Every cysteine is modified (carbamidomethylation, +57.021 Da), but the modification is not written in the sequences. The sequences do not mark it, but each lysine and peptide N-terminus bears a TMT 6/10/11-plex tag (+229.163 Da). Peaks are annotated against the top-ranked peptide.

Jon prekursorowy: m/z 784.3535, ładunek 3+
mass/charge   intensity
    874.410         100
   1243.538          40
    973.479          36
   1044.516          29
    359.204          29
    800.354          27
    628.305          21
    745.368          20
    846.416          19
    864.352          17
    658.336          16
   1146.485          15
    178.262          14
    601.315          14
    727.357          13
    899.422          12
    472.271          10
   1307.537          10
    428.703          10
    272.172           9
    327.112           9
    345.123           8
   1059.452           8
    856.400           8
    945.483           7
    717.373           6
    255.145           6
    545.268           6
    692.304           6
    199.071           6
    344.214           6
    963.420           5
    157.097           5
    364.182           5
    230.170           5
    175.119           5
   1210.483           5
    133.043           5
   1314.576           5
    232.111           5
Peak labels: 133.043 (immonium C(cam)), 157.097 (int(VG)), 175.119 (y1), 230.170 (cleaved tag), 255.145 (y2-NH3), 272.172 (y2), 327.112 (int(PSC-H2O)), 344.214 (b1), 345.123 (int(PSC)), 359.204 (y3), 472.271 (b2), 545.268 (y5), 601.315 (b3), 628.305 (y6-CH4SO), 658.336 (b4), 692.304 (y6), 717.373 (a5), 727.357 (b5-H2O), 745.368 (b5), 800.354 (y8-CH4SO), 846.416 (a6), 856.400 (b6-H2O), 864.352 (y8), 874.410 (b6), 899.422 (y9-CH4SO), 945.483 (a7), 963.420 (y9), 973.479 (b7), 1044.516 (b8), 1059.452 (y10-CH4SO), 1146.485 (y11-CH4SO), 1210.483 (y11), 1243.538 (y12-CH4SO), 1307.537 (y12), 1314.576 (y13-CH4SO)
Assignment: NQEGSEVAPSCVGDM[+15.9949]ADSPR (99%)
Elemental formula: C90[13C]4H152N27[15N]O38S2
Error: +0.8 ppm
Bond coverage: 16 of 19
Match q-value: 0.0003
Neutral mass: 2350.039 Da

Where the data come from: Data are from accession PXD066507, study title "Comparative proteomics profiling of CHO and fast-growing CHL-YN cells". Biological source: Cricetulus griseus. Peptides were generated by digestion with trypsin. Which instrument and fragmentation? Orbitrap Fusion Lumos and HCD.